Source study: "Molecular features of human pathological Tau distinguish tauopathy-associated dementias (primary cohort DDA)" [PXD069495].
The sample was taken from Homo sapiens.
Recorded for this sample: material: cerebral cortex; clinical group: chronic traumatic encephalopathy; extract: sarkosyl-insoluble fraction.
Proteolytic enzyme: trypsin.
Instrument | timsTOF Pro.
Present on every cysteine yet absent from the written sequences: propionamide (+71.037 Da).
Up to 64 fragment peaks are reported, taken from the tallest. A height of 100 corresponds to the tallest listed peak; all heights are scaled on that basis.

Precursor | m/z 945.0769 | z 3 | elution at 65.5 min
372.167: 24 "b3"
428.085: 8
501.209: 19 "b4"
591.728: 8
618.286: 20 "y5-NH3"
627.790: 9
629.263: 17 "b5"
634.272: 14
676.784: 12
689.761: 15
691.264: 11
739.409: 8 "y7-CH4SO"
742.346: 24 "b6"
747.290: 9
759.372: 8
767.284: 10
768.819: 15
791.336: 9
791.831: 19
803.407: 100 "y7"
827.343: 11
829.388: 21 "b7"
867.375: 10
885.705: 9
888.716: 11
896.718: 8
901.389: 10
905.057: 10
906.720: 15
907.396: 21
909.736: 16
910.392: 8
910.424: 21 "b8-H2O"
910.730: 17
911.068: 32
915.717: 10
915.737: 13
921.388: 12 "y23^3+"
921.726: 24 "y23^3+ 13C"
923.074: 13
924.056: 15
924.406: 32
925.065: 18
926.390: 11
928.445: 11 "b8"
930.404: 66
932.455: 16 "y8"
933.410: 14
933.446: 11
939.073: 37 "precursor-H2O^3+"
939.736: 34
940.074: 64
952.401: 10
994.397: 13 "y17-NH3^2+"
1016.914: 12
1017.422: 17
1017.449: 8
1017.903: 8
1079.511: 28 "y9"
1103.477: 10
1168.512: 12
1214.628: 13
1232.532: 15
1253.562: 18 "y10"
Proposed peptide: AYHEQLSVAEITNACFEPANQM[Oxidation]VK and an iron(III) ion in place of three protons (+52.911 Da), position not fixed by the fragments (35%)
Neutral mass: 2832.209 Da